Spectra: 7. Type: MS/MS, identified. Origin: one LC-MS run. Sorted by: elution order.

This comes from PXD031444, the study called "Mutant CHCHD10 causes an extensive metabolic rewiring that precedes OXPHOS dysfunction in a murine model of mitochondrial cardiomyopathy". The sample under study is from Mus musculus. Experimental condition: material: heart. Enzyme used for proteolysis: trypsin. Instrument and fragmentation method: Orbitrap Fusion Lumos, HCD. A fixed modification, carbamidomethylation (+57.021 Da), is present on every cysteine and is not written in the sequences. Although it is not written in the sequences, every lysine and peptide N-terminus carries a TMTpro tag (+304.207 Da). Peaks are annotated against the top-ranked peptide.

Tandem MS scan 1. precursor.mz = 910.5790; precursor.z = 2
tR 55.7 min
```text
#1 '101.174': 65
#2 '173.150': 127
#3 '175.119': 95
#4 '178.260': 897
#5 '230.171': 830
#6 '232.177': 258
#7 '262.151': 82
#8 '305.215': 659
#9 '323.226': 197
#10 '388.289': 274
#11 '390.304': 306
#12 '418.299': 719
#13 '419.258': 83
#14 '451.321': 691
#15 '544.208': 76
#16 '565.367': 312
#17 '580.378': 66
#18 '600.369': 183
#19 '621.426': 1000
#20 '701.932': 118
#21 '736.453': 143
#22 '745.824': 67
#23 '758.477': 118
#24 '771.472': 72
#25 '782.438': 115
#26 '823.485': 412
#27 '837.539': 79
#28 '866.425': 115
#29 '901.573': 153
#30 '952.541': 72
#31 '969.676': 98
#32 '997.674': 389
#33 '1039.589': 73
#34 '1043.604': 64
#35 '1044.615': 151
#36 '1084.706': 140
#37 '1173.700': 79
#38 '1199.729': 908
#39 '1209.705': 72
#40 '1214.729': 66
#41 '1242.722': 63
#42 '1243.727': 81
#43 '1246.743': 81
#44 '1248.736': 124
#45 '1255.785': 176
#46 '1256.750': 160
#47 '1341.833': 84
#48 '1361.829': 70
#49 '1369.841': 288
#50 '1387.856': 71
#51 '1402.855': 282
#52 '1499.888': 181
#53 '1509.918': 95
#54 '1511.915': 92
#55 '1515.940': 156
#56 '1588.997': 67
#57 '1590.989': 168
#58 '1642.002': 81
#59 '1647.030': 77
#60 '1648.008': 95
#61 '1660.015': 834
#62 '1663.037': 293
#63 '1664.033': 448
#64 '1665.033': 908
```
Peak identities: 451.321 is y1 +K; 621.426 is y3 +GL; 736.453 is y4 +D; 823.485 is y5 +S; 1255.785 is y6 +K; 1402.855 is y7 +F; 701.932 is y7^2+; 418.299 is b1 +I; 565.367 is b2 +F; 997.674 is b3 +K; 1084.706 is b4 +S; 1199.729 is b5 +D; 600.369 is b5^2+; 1256.750 is b6 +G; 1369.841 is b7 +L; 390.304 is a1; 969.676 is a3; 1341.833 is a7; 901.573 is p-H2O^2+; 580.378 is int. FK; 782.438 is int. FKSD; 305.215 is whole tag
Ranking:
* IFKSDGLK	0.99
Modified residues: only the fixed ones; Monoisotopic mass: 1819.1389 Da; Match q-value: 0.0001

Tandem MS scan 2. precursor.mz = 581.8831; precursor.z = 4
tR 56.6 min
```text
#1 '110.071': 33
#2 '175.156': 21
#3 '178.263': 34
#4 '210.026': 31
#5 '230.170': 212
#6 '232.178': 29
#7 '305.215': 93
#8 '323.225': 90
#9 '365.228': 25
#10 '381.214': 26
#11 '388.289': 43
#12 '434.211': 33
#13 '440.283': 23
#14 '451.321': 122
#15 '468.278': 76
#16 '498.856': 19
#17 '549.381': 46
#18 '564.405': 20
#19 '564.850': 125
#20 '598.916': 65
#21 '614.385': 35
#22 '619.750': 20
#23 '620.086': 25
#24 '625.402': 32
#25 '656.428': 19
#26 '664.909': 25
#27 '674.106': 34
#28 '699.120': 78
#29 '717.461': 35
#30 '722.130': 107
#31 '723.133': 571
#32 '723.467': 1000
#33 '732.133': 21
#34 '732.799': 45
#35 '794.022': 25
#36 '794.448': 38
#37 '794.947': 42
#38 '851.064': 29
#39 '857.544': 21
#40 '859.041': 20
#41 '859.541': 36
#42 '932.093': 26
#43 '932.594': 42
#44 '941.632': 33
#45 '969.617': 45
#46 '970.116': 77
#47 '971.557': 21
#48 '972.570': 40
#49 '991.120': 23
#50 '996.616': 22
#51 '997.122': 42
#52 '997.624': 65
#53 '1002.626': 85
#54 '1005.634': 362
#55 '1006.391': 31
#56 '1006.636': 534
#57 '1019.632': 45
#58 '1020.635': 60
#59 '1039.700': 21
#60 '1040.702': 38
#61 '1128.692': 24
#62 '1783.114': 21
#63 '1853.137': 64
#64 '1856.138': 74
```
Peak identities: 451.321 is y1 +K; 498.856 is y3^2+ +LK; 549.381 is y4^2+ +T; 598.916 is y5^2+ +V; 656.428 is y6^2+ +D; 619.750 is y8^3+ +LK; 468.278 is b1 +Y; 1128.692 is b4 +LKD; 564.850 is b4^2+; 614.385 is b5^2+ +V; 664.909 is b6^2+ +T; 625.402 is b8^3+ +LK; 440.283 is a1; 305.215 is whole tag; 620.086 is y8^3+ M+1
Ranking:
* YLKDVTLKK	0.90
Modified residues: only the fixed ones; Monoisotopic mass: 2323.4985 Da; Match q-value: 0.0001

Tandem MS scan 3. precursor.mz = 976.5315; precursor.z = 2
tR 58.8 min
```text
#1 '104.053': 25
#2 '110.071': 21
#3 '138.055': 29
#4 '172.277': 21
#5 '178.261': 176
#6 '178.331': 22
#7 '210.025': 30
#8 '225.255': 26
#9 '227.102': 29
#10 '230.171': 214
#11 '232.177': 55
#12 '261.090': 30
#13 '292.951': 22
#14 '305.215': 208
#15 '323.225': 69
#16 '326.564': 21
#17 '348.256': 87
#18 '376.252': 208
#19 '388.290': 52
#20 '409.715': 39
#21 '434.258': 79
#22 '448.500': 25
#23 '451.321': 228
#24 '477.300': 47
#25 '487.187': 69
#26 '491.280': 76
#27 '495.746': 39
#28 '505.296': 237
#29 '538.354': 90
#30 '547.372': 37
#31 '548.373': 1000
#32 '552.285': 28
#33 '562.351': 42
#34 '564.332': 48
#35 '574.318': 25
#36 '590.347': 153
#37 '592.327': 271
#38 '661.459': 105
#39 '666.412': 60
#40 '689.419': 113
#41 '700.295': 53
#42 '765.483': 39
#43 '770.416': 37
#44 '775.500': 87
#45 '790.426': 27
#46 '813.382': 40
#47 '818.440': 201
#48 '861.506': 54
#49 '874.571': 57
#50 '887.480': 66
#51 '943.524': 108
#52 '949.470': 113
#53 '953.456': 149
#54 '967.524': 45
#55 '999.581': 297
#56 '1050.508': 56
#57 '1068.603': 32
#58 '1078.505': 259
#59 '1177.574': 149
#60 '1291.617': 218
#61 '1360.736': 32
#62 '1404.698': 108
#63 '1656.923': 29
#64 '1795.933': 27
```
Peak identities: 451.321 is y1 +K; 548.373 is y2 +P; 661.459 is y3 +L; 775.500 is y4 +N; 874.571 is y5 +V; 1360.736 is y9; 376.252 is b1 +A; 505.296 is b2 +E; 592.327 is b3 +S; 949.470 is b6 +PEM; 1078.505 is b7 +E; 1177.574 is b8 +V; 1291.617 is b9 +N; 1404.698 is b10 +L; 574.318 is b3-H2O; 348.256 is a1; 477.300 is a2; 564.332 is a3; 1050.508 is a7; 967.524 is p-H2O^2+; 227.102 is int. PE; 261.090 is int. EM; 487.187 is int. PEME; 700.295 is int. PEMEVN; 104.053 is Imm-M; 305.215 is whole tag
Ranking:
* AESPEMEVNLPK	0.90
Modified residues: only the fixed ones; Monoisotopic mass: 1951.0582 Da; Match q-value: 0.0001

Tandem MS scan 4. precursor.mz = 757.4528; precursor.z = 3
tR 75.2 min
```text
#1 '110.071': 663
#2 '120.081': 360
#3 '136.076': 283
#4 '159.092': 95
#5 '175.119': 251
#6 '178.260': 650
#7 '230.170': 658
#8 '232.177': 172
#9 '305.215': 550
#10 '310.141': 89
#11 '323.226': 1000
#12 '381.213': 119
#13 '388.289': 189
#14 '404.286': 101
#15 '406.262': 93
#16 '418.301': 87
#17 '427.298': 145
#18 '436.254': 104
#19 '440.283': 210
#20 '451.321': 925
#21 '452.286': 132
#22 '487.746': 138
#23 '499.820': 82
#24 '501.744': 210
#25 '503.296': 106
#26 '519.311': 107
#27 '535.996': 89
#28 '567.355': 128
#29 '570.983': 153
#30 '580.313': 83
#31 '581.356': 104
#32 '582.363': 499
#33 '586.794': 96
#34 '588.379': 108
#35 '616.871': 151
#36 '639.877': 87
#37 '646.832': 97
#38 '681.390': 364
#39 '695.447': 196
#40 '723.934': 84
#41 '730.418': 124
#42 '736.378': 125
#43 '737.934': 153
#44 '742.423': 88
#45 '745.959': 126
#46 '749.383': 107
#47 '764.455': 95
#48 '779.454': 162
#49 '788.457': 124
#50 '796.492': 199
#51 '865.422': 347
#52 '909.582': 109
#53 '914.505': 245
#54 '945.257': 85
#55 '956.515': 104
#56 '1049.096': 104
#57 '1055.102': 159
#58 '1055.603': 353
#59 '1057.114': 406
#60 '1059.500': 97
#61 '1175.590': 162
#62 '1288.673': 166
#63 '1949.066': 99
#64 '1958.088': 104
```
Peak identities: 451.321 is y1 +K; 582.363 is y2 +M; 695.447 is y3 +I; 796.492 is y4 +T; 909.582 is y5 +L; 452.286 is b1 +F; 499.820 is b3^2+ +KN; 581.356 is b4^2+ +Y; 616.871 is b5^2+ +A; 681.390 is b6^2+ +E; 737.934 is b7^2+ +L; 788.457 is b8^2+ +T; 120.081 is Imm-F; 136.076 is Imm-Y; 305.215 is whole tag
Ranking:
* FKNYAELTIMK	0.99
Modified residues: only the fixed ones; Monoisotopic mass: 2269.3326 Da; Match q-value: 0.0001

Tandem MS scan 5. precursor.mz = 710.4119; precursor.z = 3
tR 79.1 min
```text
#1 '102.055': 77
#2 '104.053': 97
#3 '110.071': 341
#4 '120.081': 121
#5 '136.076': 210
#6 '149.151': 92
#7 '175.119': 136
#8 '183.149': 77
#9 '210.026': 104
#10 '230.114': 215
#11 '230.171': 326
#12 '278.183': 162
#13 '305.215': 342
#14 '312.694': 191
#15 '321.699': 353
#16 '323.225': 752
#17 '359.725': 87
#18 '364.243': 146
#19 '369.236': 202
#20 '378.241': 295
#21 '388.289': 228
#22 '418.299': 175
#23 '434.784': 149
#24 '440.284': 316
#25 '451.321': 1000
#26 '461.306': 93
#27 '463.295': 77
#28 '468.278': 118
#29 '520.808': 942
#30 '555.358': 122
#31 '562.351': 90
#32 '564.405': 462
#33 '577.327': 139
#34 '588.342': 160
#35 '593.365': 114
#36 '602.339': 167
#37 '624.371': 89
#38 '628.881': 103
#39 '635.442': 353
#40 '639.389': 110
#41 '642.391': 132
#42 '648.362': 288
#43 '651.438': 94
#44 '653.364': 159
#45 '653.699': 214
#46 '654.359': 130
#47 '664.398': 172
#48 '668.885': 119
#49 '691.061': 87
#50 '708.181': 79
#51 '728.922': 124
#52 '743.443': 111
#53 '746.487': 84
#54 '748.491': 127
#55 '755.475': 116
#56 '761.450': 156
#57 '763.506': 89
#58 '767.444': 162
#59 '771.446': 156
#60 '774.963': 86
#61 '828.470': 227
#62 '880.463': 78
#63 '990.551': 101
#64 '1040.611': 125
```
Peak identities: 451.321 is y1 +K; 564.405 is y2 +I; 635.442 is y3 +A; 763.506 is y4 +Q; 418.299 is b1 +L; 555.358 is b2 +H; 278.183 is b2^2+; 642.391 is b3 +S; 321.699 is b3^2+; 755.475 is b4 +L; 378.241 is b4^2+; 434.784 is b5^2+ +L; 463.295 is b6^2+ +G; 1040.611 is b7 +D; 520.808 is b7^2+; 602.339 is b8^2+ +Y; 312.694 is b3-H2O^2+; 369.236 is b4-H2O^2+; 110.071 is Imm-H; 136.076 is Imm-Y; 305.215 is whole tag
Ranking:
* LHSLLGDYYQAIK	0.99
Modified residues: only the fixed ones; Monoisotopic mass: 2128.2178 Da; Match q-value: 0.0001

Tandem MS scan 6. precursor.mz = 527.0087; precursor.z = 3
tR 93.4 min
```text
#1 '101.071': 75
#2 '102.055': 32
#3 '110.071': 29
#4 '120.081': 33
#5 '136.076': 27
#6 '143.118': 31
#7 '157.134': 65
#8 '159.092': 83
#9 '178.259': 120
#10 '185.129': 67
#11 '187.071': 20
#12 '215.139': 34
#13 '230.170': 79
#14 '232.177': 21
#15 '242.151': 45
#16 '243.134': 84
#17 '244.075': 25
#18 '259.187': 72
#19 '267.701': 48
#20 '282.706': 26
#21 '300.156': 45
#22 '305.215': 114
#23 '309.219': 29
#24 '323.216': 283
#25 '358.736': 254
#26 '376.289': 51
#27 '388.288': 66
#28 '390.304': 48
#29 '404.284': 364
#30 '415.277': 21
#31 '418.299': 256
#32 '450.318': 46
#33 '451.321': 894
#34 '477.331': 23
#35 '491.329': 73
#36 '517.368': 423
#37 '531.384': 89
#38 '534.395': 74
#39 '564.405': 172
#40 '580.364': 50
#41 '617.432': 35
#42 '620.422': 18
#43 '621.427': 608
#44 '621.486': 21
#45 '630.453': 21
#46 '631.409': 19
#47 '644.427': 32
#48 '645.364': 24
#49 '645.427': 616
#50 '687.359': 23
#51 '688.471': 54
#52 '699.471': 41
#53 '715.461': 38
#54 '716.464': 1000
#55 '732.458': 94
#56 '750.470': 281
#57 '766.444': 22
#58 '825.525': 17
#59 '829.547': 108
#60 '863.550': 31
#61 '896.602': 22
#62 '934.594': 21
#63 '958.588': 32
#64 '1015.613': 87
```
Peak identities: 451.321 is y1 +K; 564.405 is y2 +L; 282.706 is y2^2+; 621.427 is y3 +G; 750.470 is y4 +E; 863.550 is y5 +L; 934.594 is y6 +A; 404.284 is b1 +V; 517.368 is b2 +L; 645.427 is b3 +Q; 716.464 is b4 +A; 829.547 is b5 +L; 958.588 is b6 +E; 1015.613 is b7 +G; 732.458 is y4-H2O; 376.289 is a1; 617.432 is a3; 688.471 is a4; 157.134 is int. AL-CO; 185.129 is int. AL; 187.071 is int. EG; 215.139 is int. LE-CO; 242.151 is int. LQ; 243.134 is int. LE; 300.156 is int. LEG; 101.071 is Imm-Q; 102.055 is Imm-E; 305.215 is whole tag
Ranking:
* VLQALEGLK	0.99
Modified residues: only the fixed ones; Monoisotopic mass: 1578.0002 Da; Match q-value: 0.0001

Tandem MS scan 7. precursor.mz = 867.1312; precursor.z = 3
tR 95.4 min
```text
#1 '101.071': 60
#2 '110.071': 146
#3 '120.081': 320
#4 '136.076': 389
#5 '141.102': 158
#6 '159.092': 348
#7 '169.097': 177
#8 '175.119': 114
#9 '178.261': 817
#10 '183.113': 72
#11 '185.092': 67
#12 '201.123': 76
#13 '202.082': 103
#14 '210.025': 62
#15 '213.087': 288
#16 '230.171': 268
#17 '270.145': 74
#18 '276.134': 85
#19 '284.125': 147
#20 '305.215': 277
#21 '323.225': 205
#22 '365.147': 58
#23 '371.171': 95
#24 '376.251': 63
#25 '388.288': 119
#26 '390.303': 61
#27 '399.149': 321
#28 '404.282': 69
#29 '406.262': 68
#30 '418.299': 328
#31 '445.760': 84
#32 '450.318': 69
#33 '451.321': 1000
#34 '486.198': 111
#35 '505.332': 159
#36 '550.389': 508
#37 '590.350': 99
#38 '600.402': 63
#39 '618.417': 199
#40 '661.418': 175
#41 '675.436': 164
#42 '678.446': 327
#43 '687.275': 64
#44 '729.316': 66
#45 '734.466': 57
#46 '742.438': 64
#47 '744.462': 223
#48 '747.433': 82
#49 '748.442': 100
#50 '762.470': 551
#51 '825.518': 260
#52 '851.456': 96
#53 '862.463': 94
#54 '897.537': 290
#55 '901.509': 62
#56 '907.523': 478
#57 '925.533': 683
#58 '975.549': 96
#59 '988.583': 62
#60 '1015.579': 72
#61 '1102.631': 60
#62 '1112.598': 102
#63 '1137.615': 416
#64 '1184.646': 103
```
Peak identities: 451.321 is y1 +K; 550.389 is y2 +V; 678.446 is y3 +Q; 825.518 is y4 +F; 988.583 is y5 +Y; 1102.631 is y6 +N; 418.299 is b1 +L; 505.332 is b2 +S; 618.417 is b3 +L; 675.436 is b4 +G; 762.470 is b5 +S; 925.533 is b6 +Y; 1137.615 is b8 +PD; 661.418 is y3-NH3; 600.402 is b3-H2O; 744.462 is b5-H2O; 907.523 is b6-H2O; 390.303 is a1; 897.537 is a6; 183.113 is int. SL-H2O; 185.092 is int. PD-CO; 201.123 is int. SL; 202.082 is int. SN; 213.087 is int. PD; 276.134 is int. FQ; 365.147 is int. SNY; 486.198 is int. PDWS; 687.275 is int. PDWSSN; 101.071 is Imm-Q; 120.081 is Imm-F; 136.076 is Imm-Y; 159.092 is Imm-W; 305.215 is whole tag
Ranking:
* LSLGSYPDWSSNYFQVK	0.99
Modified residues: only the fixed ones; Monoisotopic mass: 2598.3615 Da; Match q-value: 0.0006